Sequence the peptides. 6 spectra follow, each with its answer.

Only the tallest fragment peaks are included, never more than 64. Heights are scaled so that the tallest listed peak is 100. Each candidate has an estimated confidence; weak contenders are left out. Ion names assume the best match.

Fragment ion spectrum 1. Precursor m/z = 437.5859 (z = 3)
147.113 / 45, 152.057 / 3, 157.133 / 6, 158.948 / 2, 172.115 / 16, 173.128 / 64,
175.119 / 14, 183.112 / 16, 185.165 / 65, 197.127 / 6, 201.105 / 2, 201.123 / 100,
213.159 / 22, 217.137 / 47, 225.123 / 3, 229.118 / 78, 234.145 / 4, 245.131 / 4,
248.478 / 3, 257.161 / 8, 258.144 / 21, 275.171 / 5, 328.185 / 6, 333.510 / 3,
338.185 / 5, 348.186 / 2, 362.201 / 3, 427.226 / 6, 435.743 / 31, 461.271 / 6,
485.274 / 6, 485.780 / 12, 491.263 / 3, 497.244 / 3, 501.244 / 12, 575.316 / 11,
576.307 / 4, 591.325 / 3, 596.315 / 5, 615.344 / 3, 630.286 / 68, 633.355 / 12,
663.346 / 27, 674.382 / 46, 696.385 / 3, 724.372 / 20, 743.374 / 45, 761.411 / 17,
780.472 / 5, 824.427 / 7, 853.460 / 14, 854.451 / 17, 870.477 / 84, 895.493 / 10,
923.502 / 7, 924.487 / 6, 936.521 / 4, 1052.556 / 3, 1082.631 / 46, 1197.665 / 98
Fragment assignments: 147.113 y1, 185.165 internal-LV-CO, 197.127 internal-VP, 201.123 a2, 213.159 internal-LV, 229.118 b2, 257.161 y2-H2O, 258.144 y2-NH3, 275.171 y2, 328.185 internal-DLV, 427.226 y7-NH3²⁺, 435.743 y7²⁺, 485.274 y8²⁺, 497.244 internal-PREN, 596.315 internal-PRENV, 724.372 internal-PRENVQ, 853.460 y7-NH3, 870.477 y7, 1082.631 y9, 1197.665 y10
What it could be:
  IDLVPRENVQK (confidence 0.99)
Source protein: Guanine nucleotide-binding protein-like 3 homolog (nst-1, Q21086)

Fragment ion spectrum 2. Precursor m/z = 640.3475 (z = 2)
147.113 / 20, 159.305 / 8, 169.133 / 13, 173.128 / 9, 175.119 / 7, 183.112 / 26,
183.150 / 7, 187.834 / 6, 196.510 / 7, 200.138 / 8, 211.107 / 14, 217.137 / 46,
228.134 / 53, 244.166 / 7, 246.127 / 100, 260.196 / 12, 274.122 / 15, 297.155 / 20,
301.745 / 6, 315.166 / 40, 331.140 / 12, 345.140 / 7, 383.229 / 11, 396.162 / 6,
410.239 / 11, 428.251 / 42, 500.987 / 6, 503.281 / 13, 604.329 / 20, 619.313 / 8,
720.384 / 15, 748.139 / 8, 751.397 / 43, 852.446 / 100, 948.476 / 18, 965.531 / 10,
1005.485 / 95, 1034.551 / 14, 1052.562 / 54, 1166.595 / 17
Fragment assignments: 147.113 y1, 200.138 a2, 211.107 b2-NH3, 228.134 b2, 260.196 y2, 297.155 b3-H2O, 315.166 b3, 345.140 internal-TQD, 410.239 b4-H2O, 428.251 b4, 503.281 y4, 604.329 y5, 751.397 y6, 852.446 y7, 965.531 y8, 1034.551 y9-H2O, 1052.562 y9, 1166.595 y10
What it could be:
  INSLTFTQDLK (confidence 0.99)
Source protein: Brix domain-containing protein F44G4.1 (F44G4.1, P54073)

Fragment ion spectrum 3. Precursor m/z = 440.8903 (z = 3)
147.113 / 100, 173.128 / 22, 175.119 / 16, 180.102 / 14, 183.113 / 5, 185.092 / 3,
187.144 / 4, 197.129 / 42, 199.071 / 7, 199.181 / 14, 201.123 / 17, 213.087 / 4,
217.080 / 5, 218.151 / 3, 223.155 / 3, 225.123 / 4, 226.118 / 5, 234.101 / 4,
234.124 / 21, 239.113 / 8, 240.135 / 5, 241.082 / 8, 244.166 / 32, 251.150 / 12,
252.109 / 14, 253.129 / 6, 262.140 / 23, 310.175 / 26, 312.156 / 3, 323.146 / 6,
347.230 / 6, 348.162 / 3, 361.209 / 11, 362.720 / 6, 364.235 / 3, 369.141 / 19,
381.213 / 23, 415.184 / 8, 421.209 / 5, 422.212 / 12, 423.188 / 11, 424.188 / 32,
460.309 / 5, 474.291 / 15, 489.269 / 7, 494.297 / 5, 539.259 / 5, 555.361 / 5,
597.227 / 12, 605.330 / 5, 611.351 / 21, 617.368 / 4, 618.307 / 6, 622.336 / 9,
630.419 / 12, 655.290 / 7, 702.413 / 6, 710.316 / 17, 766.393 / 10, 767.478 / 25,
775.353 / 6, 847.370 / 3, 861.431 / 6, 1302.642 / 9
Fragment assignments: 147.113 y1, 239.113 b2, 262.140 y2, 361.209 y3, 362.720 y6²⁺, 364.235 internal-LHI, 415.184 b7-H2O²⁺, 424.188 b7²⁺, 474.291 y4, 597.227 b5, 611.351 y5, 710.316 b6, 847.370 b7
What it could be:
  HTQDDLHIVDK (confidence 0.99)
Source protein: Large ribosomal subunit protein uL4m (mrpl-4, O17005)

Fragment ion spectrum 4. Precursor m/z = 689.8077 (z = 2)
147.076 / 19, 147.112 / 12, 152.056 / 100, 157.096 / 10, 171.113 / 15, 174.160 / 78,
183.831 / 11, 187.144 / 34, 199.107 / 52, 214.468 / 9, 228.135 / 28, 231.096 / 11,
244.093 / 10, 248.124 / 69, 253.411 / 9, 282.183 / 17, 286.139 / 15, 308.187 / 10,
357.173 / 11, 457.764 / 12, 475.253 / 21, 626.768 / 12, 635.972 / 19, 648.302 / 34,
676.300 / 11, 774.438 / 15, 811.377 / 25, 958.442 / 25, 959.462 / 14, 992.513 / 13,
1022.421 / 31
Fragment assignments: 171.113 a2, 199.107 b2, 286.139 b3, 357.173 b4, 811.377 y6-CH4SO, 958.442 y7-CH4SO, 1022.421 y7
What it could be:
  TPSAFYNEFM[+15.9949]R (confidence 0.90)
Source protein: Putative ATP synthase subunit f, mitochondrial (R53.4, Q22021)

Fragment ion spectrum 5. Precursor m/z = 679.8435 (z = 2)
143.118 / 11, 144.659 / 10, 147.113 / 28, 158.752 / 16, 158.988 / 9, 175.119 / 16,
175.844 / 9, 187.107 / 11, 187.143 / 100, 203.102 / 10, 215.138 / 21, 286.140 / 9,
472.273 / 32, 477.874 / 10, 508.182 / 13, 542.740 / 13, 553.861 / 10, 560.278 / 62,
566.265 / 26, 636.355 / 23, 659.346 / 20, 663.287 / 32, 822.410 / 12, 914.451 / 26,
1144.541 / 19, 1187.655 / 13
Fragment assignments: 147.113 y1, 187.143 a2, 215.138 b2, 472.273 y4, 914.451 y8, 1144.541 y10
What it could be:
  TLTENDVNPIDK (confidence 0.90)

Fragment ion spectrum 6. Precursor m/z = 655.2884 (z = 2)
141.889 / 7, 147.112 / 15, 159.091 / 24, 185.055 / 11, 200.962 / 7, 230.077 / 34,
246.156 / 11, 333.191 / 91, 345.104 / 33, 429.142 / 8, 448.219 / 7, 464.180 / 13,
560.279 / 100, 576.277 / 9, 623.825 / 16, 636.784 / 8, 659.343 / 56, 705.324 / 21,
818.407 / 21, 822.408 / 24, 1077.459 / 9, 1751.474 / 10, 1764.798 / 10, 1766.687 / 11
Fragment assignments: 147.112 y1, 159.091 imm W, 230.077 b2, 333.191 y2, 448.219 y3
What it could be:
  NDQFVEEDWK (confidence 0.90)
Source protein: Lysosomal acid phosphatase (pho-12, E7EM29)

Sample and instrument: Organism: Caenorhabditis elegans. Digestion was done with trypsin. Spectra were acquired on Q Exactive. The software merged each recognised isotope cluster into one peak at charge 1.